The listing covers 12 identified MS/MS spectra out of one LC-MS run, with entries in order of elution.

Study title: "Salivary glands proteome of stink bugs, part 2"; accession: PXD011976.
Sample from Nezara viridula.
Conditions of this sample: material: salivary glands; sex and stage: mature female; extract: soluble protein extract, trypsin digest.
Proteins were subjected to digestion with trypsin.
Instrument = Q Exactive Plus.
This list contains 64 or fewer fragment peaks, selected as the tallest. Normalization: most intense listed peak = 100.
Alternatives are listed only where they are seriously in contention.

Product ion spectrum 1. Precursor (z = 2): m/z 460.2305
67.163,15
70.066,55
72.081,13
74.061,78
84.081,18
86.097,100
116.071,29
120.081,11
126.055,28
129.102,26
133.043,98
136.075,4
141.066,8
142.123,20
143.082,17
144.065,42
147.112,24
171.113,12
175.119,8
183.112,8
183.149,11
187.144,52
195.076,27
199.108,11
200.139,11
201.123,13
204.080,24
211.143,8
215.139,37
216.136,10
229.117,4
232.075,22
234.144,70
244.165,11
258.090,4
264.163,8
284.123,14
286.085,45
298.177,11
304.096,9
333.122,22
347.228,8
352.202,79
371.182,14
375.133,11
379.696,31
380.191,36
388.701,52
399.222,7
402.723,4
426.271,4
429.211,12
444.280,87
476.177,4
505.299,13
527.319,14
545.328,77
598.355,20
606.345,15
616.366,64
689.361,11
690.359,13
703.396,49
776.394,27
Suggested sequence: [Acetyl]-TC[Carbamidomethyl]ATPISK 0.99
Marked peaks: 70.066 immonium P, 74.061 immonium T, 84.081 immonium K-NH3, 86.097 immonium L/I, 116.071 a(1), 129.102 y(1)-H2O, 133.043 immonium C(cam), 144.065 b(1), 147.112 y(1), 171.113 internal TP-CO, 183.112 internal IS-H2O, 183.149 internal PI-CO, 199.108 internal TP, 201.123 internal IS, 204.080 internal C[Carbamidomethyl]A-CO, 211.143 internal PI, 216.136 y(2)-H2O, 232.075 internal C[Carbamidomethyl]A, 234.144 y(2), 264.163 y(5)-H2O^2, 286.085 b(2)-H2O, 298.177 internal PIS, 304.096 b(2), 333.122 internal C[Carbamidomethyl]AT, 347.228 y(3), 375.133 b(3), 379.696 y(7)-H2O^2, 380.191 y(7)-NH3^2, 388.701 y(7)^2, 399.222 internal TPIS, 426.271 y(4)-H2O, 444.280 y(4), 476.177 b(4), 527.319 y(5)-H2O, 545.328 y(5), 598.355 y(6)-H2O, 616.366 y(6), 776.394 y(7)

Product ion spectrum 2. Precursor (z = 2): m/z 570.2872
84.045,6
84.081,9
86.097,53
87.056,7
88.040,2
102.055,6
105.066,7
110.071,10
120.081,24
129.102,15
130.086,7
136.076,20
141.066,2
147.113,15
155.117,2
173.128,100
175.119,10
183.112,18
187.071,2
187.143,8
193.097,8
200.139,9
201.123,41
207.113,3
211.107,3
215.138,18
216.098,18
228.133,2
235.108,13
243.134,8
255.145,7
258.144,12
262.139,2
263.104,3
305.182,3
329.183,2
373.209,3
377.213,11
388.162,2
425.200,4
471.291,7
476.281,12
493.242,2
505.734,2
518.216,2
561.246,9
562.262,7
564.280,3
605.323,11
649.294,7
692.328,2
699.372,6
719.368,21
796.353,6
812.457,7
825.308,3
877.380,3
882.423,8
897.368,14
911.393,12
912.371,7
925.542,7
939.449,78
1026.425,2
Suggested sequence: SIGYNEVTTR 0.99
Marked peaks: 84.045 immonium E-H2O, 86.097 immonium L/I, 87.056 immonium N, 102.055 immonium E, 136.076 immonium Y, 173.128 a(2), 175.119 y(1), 183.112 b(2)-H2O, 201.123 b(2), 258.144 b(3), 377.213 y(3), 476.281 y(4), 605.323 y(5), 719.368 y(6), 882.423 y(7), 939.449 y(8)
Apparently also in the isolation window: LEDSMAGMGTK, charge 2, m/z 570.26; its peaks: 147.113 y(1), 243.134 b(2), 305.182 y(3), 493.242 y(5), 564.280 y(6), 1026.425 y(10)

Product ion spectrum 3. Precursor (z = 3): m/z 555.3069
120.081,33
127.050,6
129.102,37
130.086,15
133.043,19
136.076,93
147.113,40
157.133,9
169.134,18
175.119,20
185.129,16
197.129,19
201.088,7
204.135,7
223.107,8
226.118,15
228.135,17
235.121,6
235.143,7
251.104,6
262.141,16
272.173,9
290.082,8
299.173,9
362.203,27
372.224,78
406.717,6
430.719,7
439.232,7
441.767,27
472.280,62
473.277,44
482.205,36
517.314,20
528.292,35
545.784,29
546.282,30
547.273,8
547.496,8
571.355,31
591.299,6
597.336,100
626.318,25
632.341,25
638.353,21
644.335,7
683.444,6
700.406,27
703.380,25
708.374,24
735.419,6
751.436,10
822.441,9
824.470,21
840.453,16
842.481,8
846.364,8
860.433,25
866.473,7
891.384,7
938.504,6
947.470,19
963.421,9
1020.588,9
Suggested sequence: LAEATGTPVVQPQPAGK 0.90
Marked peaks: 129.102 y(1)-H2O, 130.086 y(1)-NH3, 147.113 y(1), 157.133 a(2), 185.129 b(2), 204.135 y(2), 226.118 internal PAG, 299.173 y(6)^2, 372.224 y(4), 597.336 y(6), 626.318 b(7)-H2O, 644.335 b(7), 708.374 y(7)-NH3, 822.441 b(9)-H2O, 824.470 y(8), 840.453 b(9), 1020.588 y(10)

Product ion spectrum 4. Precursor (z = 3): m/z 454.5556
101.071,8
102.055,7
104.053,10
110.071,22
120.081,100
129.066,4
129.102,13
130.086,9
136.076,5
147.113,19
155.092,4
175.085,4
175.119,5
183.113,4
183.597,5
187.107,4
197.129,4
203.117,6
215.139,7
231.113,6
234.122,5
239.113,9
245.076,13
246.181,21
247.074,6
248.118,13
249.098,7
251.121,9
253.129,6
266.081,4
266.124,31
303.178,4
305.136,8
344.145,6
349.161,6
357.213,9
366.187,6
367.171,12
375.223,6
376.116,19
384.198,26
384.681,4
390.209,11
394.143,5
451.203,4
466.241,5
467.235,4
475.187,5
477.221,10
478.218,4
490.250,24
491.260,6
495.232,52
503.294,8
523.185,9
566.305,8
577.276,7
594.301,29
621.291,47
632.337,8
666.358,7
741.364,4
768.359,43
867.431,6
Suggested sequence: HQTQVFMDEVK 0.99
Marked peaks: 101.071 immonium Q, 102.055 immonium E, 104.053 immonium M, 110.071 immonium H, 120.081 immonium F, 129.102 y(1)-H2O, 130.086 y(1)-NH3, 147.113 y(1), 175.085 b(3)-H2O^2, 239.113 b(4)-H2O^2, 245.076 internal DE, 246.181 y(2), 247.074 internal MD, 248.118 b(4)^2, 249.098 b(2)-NH3, 266.124 b(2), 344.145 internal DEV, 349.161 b(3)-H2O, 357.213 y(3)-H2O, 367.171 b(3), 375.223 y(3), 376.116 internal MDE, 384.681 y(6)^2, 394.143 internal FMD, 467.235 a(4), 475.187 internal MDEV, 477.221 b(4)-H2O, 490.250 y(4), 495.232 b(4), 523.185 internal FMDE, 566.305 a(5), 577.276 b(5)-NH3, 594.301 b(5), 621.291 y(5), 741.364 b(6), 768.359 y(6), 867.431 y(7)

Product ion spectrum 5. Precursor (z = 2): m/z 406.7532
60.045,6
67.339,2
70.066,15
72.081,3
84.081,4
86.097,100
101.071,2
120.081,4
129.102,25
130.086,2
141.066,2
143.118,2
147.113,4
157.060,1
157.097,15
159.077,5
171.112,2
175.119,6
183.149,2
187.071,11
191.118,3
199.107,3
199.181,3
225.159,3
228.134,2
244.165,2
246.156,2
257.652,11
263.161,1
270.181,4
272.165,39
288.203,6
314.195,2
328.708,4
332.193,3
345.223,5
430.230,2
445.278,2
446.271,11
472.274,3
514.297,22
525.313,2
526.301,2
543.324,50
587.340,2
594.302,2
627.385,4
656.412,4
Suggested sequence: GVLPTVAR 0.99
Marked peaks: 70.066 immonium P, 72.081 immonium V, 86.097 immonium L/I, 129.102 a(2), 143.118 internal VA-CO, 157.097 b(2), 171.112 internal VA, 175.119 y(1), 199.107 internal PT, 246.156 y(2), 263.161 y(5)-H2O^2, 270.181 b(3), 272.165 y(5)^2, 328.708 y(6)^2, 345.223 y(3), 446.271 y(4), 525.313 y(5)-H2O, 526.301 y(5)-NH3, 543.324 y(5), 656.412 y(6)

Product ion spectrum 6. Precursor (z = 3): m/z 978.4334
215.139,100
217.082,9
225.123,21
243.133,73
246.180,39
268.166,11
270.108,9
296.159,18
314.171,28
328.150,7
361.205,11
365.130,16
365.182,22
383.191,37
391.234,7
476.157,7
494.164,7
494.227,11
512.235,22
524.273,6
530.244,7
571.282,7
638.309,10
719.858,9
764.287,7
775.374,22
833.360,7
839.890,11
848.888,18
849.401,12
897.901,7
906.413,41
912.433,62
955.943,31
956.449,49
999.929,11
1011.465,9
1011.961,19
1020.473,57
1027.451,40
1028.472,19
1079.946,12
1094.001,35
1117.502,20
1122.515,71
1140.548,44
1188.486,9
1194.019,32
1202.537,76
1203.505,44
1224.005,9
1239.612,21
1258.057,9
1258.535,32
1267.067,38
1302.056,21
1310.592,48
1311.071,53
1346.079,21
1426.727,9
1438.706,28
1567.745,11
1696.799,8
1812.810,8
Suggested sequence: ELASEC[Carbamidomethyl]GFEVDEEGAAVIDHHNYDVK 0.99
Marked peaks: 215.139 a(2), 217.082 internal SE, 225.123 b(2)-H2O, 243.133 b(2), 246.180 y(2), 296.159 b(3)-H2O, 314.171 b(3), 361.205 y(3), 365.130 internal C[Carbamidomethyl]GF, 383.191 b(4)-H2O, 512.235 b(5)-H2O, 524.273 y(4), 530.244 b(5), 638.309 y(5), 719.858 y(13)^2, 775.374 y(6), 839.890 y(15)-H2O^2, 848.888 y(15)^2, 897.901 y(16)-NH3^2, 906.413 y(16)^2, 912.433 y(7), 955.943 y(17)^2, 956.449 y(17)^2 iso1, 1011.465 y(18)-H2O^2, 1011.961 y(18)-NH3^2, 1020.473 y(18)^2, 1027.451 y(8), 1079.946 b(20)^2, 1094.001 y(19)^2, 1122.515 y(20)^2, 1140.548 y(9), 1194.019 y(21)-NH3^2, 1202.537 y(21)^2, 1239.612 y(10), 1258.057 y(22)-H2O^2, 1258.535 y(22)-NH3^2, 1267.067 y(22)^2, 1302.056 y(23)-NH3^2, 1310.592 y(23)^2, 1346.079 y(24)^2, 1438.706 y(13), 1567.745 y(14), 1696.799 y(15)

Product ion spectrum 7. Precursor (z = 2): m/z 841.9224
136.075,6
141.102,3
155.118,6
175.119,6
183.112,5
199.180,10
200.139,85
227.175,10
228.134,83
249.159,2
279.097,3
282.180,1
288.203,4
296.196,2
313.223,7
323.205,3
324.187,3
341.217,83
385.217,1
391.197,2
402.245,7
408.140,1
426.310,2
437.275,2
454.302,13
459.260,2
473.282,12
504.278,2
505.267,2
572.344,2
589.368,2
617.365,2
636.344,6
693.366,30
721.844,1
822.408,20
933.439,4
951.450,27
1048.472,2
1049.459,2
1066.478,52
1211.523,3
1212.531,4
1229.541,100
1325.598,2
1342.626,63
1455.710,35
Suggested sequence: NILLYDEEGYANLR 0.99
Marked peaks: 136.075 immonium Y, 175.119 y(1), 199.180 internal IL-CO, 200.139 a(2), 227.175 internal IL, 228.134 b(2), 279.097 internal YD, 288.203 y(2), 313.223 a(3), 323.205 b(3)-H2O, 324.187 b(3)-NH3, 341.217 b(3), 385.217 y(3)-NH3, 402.245 y(3), 408.140 internal YDE, 426.310 a(4), 437.275 b(4)-NH3, 454.302 b(4), 473.282 y(4), 505.267 internal LLYD, 589.368 a(5), 617.365 b(5), 636.344 y(5), 693.366 y(6), 822.408 y(7), 933.439 y(8)-H2O, 951.450 y(8), 1048.472 y(9)-H2O, 1049.459 y(9)-NH3, 1066.478 y(9), 1211.523 y(10)-H2O, 1212.531 y(10)-H2O iso1, 1229.541 y(10), 1325.598 y(11)-NH3, 1342.626 y(11), 1455.710 y(12)

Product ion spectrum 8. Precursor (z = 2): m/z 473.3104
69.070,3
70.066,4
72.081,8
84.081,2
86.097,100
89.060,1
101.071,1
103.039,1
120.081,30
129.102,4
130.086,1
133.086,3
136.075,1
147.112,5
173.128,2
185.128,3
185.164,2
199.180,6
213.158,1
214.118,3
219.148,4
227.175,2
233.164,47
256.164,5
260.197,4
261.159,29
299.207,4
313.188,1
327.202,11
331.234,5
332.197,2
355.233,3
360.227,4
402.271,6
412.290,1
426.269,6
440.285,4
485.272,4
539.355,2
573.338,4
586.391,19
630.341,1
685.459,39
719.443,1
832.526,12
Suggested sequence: IFVLAAALK 0.99
Marked peaks: 72.081 immonium V, 84.081 immonium K-NH3, 86.097 immonium L/I, 120.081 immonium F, 129.102 y(1)-H2O, 130.086 y(1)-NH3, 147.112 y(1), 185.128 internal LA, 185.164 internal VL-CO, 213.158 internal VL, 214.118 internal AAA, 233.164 a(2), 256.164 internal LAA, 260.197 y(2), 261.159 b(2), 327.202 internal LAAA, 331.234 y(3), 355.233 internal VLAA, 360.227 b(3), 402.271 y(4), 586.391 y(6), 685.459 y(7), 832.526 y(8)

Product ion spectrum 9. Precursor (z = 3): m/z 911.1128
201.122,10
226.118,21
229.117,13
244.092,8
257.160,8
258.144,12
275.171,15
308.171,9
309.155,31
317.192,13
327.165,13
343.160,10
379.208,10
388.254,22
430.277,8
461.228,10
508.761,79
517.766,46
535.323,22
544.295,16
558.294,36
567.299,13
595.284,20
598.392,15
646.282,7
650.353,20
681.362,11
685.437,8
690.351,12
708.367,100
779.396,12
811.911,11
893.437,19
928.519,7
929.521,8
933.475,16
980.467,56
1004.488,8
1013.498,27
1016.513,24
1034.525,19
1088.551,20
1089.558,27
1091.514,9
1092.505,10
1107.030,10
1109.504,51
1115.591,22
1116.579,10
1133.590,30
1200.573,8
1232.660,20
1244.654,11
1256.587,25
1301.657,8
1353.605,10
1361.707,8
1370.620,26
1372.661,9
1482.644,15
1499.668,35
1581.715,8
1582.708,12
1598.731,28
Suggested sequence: LGHATDLPQTVVENFESNEDFLQK 0.99
Marked peaks: 201.122 internal TV, 226.118 internal PQ, 229.117 internal DL, 244.092 internal EN, 257.160 y(2)-H2O, 258.144 y(2)-NH3, 275.171 y(2), 308.171 b(3), 309.155 internal PQT-H2O, 327.165 internal PQT, 343.160 internal VEN, 379.208 b(4), 388.254 y(3), 508.761 b(10)-H2O^2, 517.766 b(10)^2, 535.323 y(4), 558.294 b(11)-H2O^2, 567.299 b(11)^2, 595.284 b(6), 650.353 y(5), 681.362 b(13)^2, 690.351 b(7)-H2O, 708.367 b(7), 779.396 y(6), 811.911 b(15)^2, 893.437 y(7), 933.475 b(9), 980.467 y(8), 1016.513 b(10)-H2O, 1034.525 b(10), 1109.504 y(9), 1115.591 b(11)-H2O, 1133.590 b(11), 1232.660 b(12), 1256.587 y(10), 1353.605 y(11)-NH3, 1361.707 b(13), 1370.620 y(11), 1482.644 y(12)-NH3, 1499.668 y(12), 1581.715 y(13)-NH3, 1582.708 y(13)-NH3 iso1, 1598.731 y(13)

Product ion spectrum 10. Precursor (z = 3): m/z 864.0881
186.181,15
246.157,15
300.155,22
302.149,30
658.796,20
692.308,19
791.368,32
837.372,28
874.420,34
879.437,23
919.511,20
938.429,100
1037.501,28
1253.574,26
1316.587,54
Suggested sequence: VGNAGYFVAPTIFSEVTDDM[Oxidation]TIAR 0.90
Marked peaks: 246.157 y(2), 692.308 b(7)-NH3, 791.368 b(8)-NH3, 837.372 y(7), 879.437 b(9), 938.429 y(8), 1037.501 y(9), 1253.574 y(11)

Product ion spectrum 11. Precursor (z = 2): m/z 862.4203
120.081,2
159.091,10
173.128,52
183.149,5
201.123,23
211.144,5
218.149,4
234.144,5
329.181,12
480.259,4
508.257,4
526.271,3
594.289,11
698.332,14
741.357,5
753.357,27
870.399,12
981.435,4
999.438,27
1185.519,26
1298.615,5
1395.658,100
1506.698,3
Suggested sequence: SLQPLWEEFSSWSK 0.99
Marked peaks: 120.081 immonium F, 159.091 immonium W, 173.128 a(2), 183.149 internal PL-CO, 201.123 b(2), 211.144 internal PL, 234.144 y(2), 329.181 b(3), 594.289 y(5), 698.332 y(11)^2, 741.357 y(6), 753.357 y(12)-H2O^2, 870.399 y(7), 981.435 y(8)-H2O, 999.438 y(8), 1185.519 y(9), 1298.615 y(10), 1395.658 y(11), 1506.698 y(12)-NH3

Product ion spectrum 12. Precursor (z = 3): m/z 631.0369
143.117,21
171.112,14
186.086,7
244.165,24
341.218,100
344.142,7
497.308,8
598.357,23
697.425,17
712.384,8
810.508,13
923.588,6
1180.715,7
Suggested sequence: GLVDDLVGQALLVTGVPPK 0.99
Marked peaks: 143.117 a(2), 171.112 b(2), 186.086 internal GQ, 244.165 y(2), 341.218 y(3), 344.142 internal DDL, 497.308 y(5), 598.357 y(6), 697.425 y(7), 712.384 b(7), 810.508 y(8), 923.588 y(9)